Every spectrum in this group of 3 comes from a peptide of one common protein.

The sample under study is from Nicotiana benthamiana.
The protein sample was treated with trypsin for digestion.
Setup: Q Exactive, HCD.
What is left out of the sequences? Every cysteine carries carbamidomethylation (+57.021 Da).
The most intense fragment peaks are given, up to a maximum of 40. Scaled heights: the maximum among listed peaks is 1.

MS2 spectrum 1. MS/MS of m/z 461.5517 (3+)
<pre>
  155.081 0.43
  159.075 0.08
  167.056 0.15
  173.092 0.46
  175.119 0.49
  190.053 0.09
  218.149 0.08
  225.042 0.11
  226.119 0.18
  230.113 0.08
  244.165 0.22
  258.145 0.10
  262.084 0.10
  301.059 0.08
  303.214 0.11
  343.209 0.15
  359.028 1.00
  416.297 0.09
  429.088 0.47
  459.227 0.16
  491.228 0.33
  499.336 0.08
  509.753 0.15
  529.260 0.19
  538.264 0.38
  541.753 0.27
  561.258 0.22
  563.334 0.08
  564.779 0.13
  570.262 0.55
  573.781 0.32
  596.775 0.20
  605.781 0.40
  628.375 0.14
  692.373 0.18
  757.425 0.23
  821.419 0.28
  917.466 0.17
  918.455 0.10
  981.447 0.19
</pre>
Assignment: ATAGTCEEM[Oxidation]IKR
Confidence: high
Other contenders: none
Annotated peaks:
mz,ion
175.12,y1
303.21,y2
416.30,y3
563.33,y4
692.37,y5
821.42,y6
981.45,y7
491.23,y7(2+)
541.75,y8(2+)
570.26,y9(2+)
605.78,y10(2+)
173.09,b2
499.34,y4-CH4SO
628.38,y5-CH4SO
757.43,y6-CH4SO
459.23,y7-CH4SO(2+)
509.75,y8-CH4SO(2+)
538.26,y9-CH4SO(2+)
561.26,y9-H2O(2+)
573.78,y10-CH4SO(2+)
596.78,y10-H2O(2+)
155.08,b2-H2O
226.12,b3-H2O
159.08,internal GT
230.11,internal TAG
262.08,internal TC

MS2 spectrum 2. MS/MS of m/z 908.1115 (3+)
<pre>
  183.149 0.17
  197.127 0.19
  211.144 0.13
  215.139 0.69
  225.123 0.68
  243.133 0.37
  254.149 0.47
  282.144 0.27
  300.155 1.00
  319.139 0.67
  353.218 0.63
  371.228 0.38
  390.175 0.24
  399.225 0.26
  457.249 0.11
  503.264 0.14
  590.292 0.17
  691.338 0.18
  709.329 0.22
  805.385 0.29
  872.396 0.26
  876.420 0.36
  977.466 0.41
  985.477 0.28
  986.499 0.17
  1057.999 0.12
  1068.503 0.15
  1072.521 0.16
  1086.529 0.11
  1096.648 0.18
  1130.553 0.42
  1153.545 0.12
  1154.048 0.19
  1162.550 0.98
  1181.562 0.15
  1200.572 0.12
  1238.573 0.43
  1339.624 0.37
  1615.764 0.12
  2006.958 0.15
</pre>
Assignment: ELGVPIVM[Oxidation]HDYLTGGFTANTSLAHY
Confidence: fairly high
Other contenders: none
Annotated peaks:
mz,ion
319.14,y2
390.18,y3
503.26,y4
590.29,y5
691.34,y6
805.39,y7
876.42,y8
977.47,y9
1181.56,y11
1238.57,y12
1339.62,y13
1615.76,y15
1162.55,y21(2+)
243.13,b2
300.16,b3
399.23,b4
1130.55,y21-CH4SO(2+)
1153.55,y21-H2O(2+)
1154.05,y21-NH3(2+)
225.12,b2-H2O
282.14,b3-H2O
215.14,a2
371.23,a4
183.15,internal PI-CO
197.13,internal VP
211.14,internal PI
254.15,internal GVP
457.25,internal PIVM[Oxidation]
709.33,internal PIVM[Oxidation]HD

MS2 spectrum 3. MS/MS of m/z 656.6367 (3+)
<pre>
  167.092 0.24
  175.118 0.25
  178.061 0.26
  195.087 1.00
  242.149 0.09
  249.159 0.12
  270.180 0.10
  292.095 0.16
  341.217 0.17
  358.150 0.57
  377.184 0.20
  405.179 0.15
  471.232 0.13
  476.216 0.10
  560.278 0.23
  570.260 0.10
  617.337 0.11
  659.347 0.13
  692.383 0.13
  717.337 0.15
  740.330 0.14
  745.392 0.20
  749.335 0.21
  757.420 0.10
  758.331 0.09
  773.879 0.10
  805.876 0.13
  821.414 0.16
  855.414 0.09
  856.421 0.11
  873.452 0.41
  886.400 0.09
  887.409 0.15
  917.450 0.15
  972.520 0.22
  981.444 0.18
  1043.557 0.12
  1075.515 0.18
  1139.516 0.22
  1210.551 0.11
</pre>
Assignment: GHYLN[Deamidated]ATAGTCEEM[Oxidation]IKR
Confidence: fairly high
Other contenders: none
Annotated peaks:
mz,ion
175.12,y1
821.41,y6
981.44,y7
1139.52,y9
570.26,y9(2+)
1210.55,y10
749.34,y13(2+)
805.88,y14(2+)
887.41,y15(2+)
195.09,b2
358.15,b3
471.23,b4
886.40,b9
757.42,y6-CH4SO
917.45,y7-CH4SO
1075.52,y9-CH4SO
717.34,y13-CH4SO(2+)
773.88,y14-CH4SO(2+)
855.41,y15-CH4SO(2+)
740.33,b7-H2O
167.09,a2

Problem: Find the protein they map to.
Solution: Ribulose bisphosphate carboxylase large chain (rbcL, Q3C1J4, Nicotiana sylvestris).

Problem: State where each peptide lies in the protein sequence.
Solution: GHYLNATAGTCEEMIKR (237-253), ATAGTCEEMIKR (242-253), ELGVPIVMHDYLTGGFTANTSLAHY (259-283).

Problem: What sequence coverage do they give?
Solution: A total of 42 of 477 residues (9%).